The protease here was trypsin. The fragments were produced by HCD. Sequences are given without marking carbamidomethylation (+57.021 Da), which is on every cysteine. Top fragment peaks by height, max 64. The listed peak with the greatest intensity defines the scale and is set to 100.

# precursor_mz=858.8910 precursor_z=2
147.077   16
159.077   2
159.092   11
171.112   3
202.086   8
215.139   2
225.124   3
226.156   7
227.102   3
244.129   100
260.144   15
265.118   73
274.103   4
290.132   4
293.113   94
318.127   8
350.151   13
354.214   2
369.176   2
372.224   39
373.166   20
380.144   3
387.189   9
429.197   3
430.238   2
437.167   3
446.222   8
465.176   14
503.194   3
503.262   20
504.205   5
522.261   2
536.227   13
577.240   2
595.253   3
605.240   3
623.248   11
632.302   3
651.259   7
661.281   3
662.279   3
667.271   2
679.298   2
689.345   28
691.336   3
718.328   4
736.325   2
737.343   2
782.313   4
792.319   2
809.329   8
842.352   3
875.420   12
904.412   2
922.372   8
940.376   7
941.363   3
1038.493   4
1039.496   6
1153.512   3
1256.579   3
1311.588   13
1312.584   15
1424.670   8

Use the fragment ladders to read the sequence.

Precursor m/z = 858.8910, charge = 2+, neutral mass = 1715.767 Da.

y-ion ladder, read starting at the C-terminus, from H2O plus a proton (19.018):
y1 147.077: +128.059 = Q
y2 244.129: +97.052 = P
y3 372.224: +128.095 = K
y4 503.262: +131.038 = M
y5 689.345: +186.083 = W
y6 875.420: +186.075 = W
y7 1038.493: +163.073 = Y
y8 1153.512: +115.019 = D
y10 1311.588: +158.076 = a gap (could be A + S, or G + T, in either order)
y11 1424.670: +113.082 = L/I
Mass difference, last y ion to MH+: 292.10 = a gap (could be E + Y, in either order)

b ions in order from the N-terminus, measured from a proton (1.007):
b2 293.113: +292.106 = a gap (could be E + Y, in either order)
b(n) 679.298: +386.185 = an unread stretch
b(n) 842.352: +163.054 = Y

Result: <292.106>L<158.076>DYWWMKPQ, incomplete where a mass is shown. Mass does not tell L from I, so L stands for either.

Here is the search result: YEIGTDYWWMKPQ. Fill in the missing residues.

292.106 = YE (calculated 292.106)
158.076 = GT (calculated 158.069)
Total: 1715.765 Da calculated, 1715.767 Da from the precursor.

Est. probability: 99%
Ions assigned: y1 = 147.077, internal GT = 159.077, W immonium = 159.092, internal IG = 171.112, internal KP = 226.156, y2-NH3 = 227.102, y2 = 244.129, internal MK = 260.144, a2 = 265.118, internal GTD = 274.103, internal WM-CO = 290.132, b2 = 293.113, internal WM = 318.127, internal YW = 350.151, y3-H2O = 354.214, y3 = 372.224, internal WW = 373.166, internal TDY = 380.144, internal IGTD = 387.189, internal GTDY = 437.167, internal WMK = 446.222, internal DYW = 465.176, y4 = 503.262, internal WWM = 504.205, internal YWW = 536.227, internal WWMK = 632.302, internal DYWW = 651.259, b6-H2O = 661.281, internal YWWM = 667.271, b6 = 679.298, y5 = 689.345, b7 = 842.352, y6 = 875.420, y7 = 1038.493, y8 = 1153.512, y10 = 1311.588, y10 13C = 1312.584, y11 = 1424.670